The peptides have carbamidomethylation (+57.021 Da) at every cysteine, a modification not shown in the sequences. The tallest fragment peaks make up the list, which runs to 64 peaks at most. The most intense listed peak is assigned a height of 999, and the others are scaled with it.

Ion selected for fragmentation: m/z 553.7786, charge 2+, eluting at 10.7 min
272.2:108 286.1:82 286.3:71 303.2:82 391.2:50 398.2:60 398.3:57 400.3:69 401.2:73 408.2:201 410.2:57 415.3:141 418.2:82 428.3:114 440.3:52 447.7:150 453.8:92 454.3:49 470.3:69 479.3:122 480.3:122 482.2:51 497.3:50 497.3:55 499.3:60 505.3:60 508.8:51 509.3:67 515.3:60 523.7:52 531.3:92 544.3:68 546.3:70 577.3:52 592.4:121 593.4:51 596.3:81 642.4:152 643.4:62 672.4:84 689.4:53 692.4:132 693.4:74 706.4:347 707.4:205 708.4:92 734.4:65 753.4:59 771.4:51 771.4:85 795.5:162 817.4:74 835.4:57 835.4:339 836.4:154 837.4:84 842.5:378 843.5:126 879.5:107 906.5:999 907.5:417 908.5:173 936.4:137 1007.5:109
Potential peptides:
1. SIAENLANM(ox)K: secure
Intensity explained: 49%; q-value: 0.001; Protein match: Uncharacterized SVF1-like protein YLR225C (YLR225C, Q05948); Position in protein: 371-380; Residues the ladder does not order: S1-I2, N8-K10
Ions assigned: y3 (408.2); y4 (479.3); y5 (592.4); y6 (706.4); y7 (835.4); y7(2+) (418.2); y8 (906.5); y8(2+) (453.8); b3 (272.2); b4 (401.2); b5 (515.3); y3-NH3 (391.2); y6-NH3 (689.4); y7-H2O (817.4); b5-H2O (497.3); b8-H2O (795.5); y5 M+1 (593.4); y6 M+1 (707.4); y7 M+1 (836.4); y8 M+1 (907.5)

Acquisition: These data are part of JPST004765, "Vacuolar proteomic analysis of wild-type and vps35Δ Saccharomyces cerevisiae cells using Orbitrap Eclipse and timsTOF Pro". Biological source: Saccharomyces cerevisiae. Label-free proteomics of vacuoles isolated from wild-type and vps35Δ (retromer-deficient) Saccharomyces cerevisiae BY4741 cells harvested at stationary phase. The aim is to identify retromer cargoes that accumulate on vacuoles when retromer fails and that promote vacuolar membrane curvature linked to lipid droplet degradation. Conditions of this sample: strain: BY4741; material: isolated vacuoles; genotype: vps35 deletion; time: stationary phase. For digestion, trypsin was used. Fragment m/z values are accurate only to about 0.5.